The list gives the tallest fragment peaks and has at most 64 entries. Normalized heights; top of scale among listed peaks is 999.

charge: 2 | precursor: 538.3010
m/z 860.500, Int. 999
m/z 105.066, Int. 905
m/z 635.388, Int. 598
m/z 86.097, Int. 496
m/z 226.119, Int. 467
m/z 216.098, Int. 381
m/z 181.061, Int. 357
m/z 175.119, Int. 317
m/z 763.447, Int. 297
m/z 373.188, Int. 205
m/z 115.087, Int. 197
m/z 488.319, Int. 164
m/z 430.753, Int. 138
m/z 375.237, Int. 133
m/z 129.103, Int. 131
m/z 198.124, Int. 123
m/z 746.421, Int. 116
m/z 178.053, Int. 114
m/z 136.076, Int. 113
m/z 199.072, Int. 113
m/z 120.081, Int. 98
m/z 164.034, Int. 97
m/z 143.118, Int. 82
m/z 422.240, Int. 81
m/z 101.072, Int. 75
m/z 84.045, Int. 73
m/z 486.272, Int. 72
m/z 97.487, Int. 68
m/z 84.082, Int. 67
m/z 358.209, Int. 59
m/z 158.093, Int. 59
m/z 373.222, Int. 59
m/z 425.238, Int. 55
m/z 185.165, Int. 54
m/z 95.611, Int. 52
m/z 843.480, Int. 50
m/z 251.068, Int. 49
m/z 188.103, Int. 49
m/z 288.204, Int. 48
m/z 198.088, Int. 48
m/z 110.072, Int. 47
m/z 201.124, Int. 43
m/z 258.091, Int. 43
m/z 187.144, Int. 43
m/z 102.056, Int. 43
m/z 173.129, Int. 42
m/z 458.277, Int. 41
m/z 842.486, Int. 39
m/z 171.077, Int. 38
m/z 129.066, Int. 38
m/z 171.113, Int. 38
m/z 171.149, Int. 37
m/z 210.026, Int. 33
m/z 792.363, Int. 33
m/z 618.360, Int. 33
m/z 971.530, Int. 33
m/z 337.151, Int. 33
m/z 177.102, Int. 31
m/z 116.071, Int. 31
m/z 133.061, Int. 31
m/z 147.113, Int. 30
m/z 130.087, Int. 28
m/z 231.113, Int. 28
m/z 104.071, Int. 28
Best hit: SQPQFISLR (confident, 99%)
PTMs: none
Chemical formula: C48H78N14O14
Theoretical neutral mass: 1074.5822 Da
Explained intensity: 65%
Bond coverage: 7 of 8
Observed mass: 1074.587 Da
Stretches of unproven order: S1-Q2
Labelled peaks: 84.045 is imm Q-NH3, 86.097 is imm L/I, 101.072 is imm Q, 120.081 is imm F, 158.093 is y1-NH3, 173.129 is IS-CO internal, 175.119 is y1, 188.103 is a2, 198.088 is b2-H2O, 198.124 is QP-CO internal, 199.072 is b2-NH3, 201.124 is IS internal, 216.098 is b2, 226.119 is QP internal, 288.204 is y2, 358.209 is y3-NH3, 373.188 is PQF internal, 373.222 is y6-H2O^2, 375.237 is y3, 422.240 is y7-NH3^2, 430.753 is y7^2, 486.272 is y8-NH3^2, 488.319 is y4, 618.360 is y5-NH3, 635.388 is y5, 746.421 is y6-NH3, 763.447 is y6, 842.486 is y7-H2O, 843.480 is y7-NH3, 860.500 is y7, 971.530 is y8-NH3

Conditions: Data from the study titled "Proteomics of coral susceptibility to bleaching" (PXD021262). Proteolysis was carried out with trypsin. Fragmentation by HCD; spectra measured on Q Exactive.